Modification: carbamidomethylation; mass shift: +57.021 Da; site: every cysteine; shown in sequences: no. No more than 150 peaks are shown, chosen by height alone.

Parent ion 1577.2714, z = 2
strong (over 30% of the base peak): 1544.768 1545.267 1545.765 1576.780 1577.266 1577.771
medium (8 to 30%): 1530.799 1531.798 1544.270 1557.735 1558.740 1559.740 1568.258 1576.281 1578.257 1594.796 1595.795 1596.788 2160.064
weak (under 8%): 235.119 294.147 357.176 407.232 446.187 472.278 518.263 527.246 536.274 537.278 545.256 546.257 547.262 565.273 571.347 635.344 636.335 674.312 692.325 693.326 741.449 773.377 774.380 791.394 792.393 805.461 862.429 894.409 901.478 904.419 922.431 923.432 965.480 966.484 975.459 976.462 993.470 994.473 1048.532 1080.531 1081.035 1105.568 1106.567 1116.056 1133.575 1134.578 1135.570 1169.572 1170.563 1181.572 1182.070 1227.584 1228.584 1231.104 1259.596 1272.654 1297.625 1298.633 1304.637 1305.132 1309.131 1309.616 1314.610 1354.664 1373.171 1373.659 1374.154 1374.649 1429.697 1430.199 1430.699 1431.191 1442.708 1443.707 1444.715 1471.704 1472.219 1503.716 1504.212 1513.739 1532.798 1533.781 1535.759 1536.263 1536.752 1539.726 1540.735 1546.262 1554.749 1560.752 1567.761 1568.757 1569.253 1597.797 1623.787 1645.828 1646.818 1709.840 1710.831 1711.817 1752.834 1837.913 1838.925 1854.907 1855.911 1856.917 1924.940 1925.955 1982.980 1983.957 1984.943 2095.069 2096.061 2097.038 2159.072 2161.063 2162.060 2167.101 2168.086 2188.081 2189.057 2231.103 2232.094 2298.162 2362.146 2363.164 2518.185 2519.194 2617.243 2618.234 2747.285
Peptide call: TSQEVFVMAPHSKDPSIQ[+0.9840]GFCGIVEIM[+15.9949]K at M+1 (confidence 0.70); TSQEVFVMAPHSKDPSIQGFCGIVEIM[+15.9949]K at M+2 (confidence 0.20)
A deamidated peptide is hard to tell from a heavier isotope of the unmodified one.
Source protein: Vitellogenin (NEMVEDRAFT_v1g205229, A7S177); Observed mass: 3152.528 Da (M+1 peak)
Annotation under the best match: 1545.267 = precursor-CH4SO^2 isotope; 1544.768 = precursor-CH4SO^2; 1545.765 = precursor-CH4SO^2 2nd isotope; 1558.740 = b14 isotope; 1557.735 = b14; 1595.795 = y14; 1559.740 = b14 2nd isotope; 2160.064 = y19; 1596.788 = y14 isotope; 1568.258 = precursor-H2O^2 isotope; 1546.262 = precursor-CH4SO^2 3rd isotope; 1567.761 = precursor-H2O^2; 2161.063 = y19 isotope; 536.274 = y4; 2096.061 = y19-CH4SO; 791.394 = b7; 1568.757 = precursor-H2O^2 2nd isotope; 1374.154 = b25^2 isotope; 635.344 = y5; 993.470 = b9; 1373.659 = b25^2; 692.325 = b6; 1430.199 = b26^2; 1430.699 = b26^2 isotope; 407.232 = y3; 446.187 = b4; 1443.707 = b13 isotope; 1983.957 = b18; 922.431 = b8; 294.147 = y2; 545.256 = b5; 1442.708 = b13; 1855.911 = b17 isotope; 2617.243 = b24; 2231.103 = y20; 1304.637 = y23^2; 1569.253 = precursor-H2O^2 3rd isotope; 1227.584 = b11; 1540.735 = b14-NH3; 2518.185 = b23; 571.347 = y5-CH4SO; 965.480 = y8; 994.473 = b9 isotope; 565.273 = internal-PHSKD; 1309.131 = b24^2; 1854.907 = b17; 1925.955 = y17; 1597.797 = y14 2nd isotope; 472.278 = y4-CH4SO; 2162.060 = y19 2nd isotope; 2167.101 = y20-CH4SO; 1503.716 = b27^2; 1431.191 = b26^2 2nd isotope; 2618.234 = b24 isotope; 792.393 = b7 isotope; 2188.081 = b20; 1560.752 = b14 3rd isotope; 1169.572 = y10; 2362.146 = y21; 1305.132 = y23^2 isotope; 2519.194 = b23 isotope; 773.377 = b7-H2O; 1228.584 = b11 isotope; 805.461 = y7; 1374.649 = b25^2 2nd isotope; 1259.596 = b23^2; 2363.164 = y21 isotope; 966.484 = y8 isotope; 975.459 = b9-H2O; 674.312 = b6-H2O; 1231.104 = y22^2; 1856.917 = b17 2nd isotope; 774.380 = b7-H2O isotope; 1105.568 = y10-CH4SO; 1504.212 = b27^2 isotope; 741.449 = y7-CH4SO; 1181.572 = y21^2; 1539.726 = b14-H2O; 901.478 = y8-CH4SO; 693.326 = b6 isotope; 904.419 = b8-H2O; 527.246 = b5-H2O; 518.263 = y4-H2O; 1646.818 = y15-CH4SO; 2232.094 = y20 isotope; 357.176 = internal-QEV; 1444.715 = b13 2nd isotope; 235.119 = internal-PH; 546.257 = b5 isotope; 1314.610 = b12; 1837.913 = b17-NH3; 1116.056 = y20^2; 537.278 = y4 isotope; 2168.086 = y20-CH4SO isotope; 1106.567 = y10-CH4SO isotope; 1182.070 = y21^2 isotope; 976.462 = b9-H2O isotope; 923.432 = b8 isotope; 1838.925 = b17-NH3 isotope

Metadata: The sample was obtained from Nematostella vectensis. Proteins were cut into peptides with trypsin. The instrument in this experiment was Q Exactive; ions were fragmented by HCD.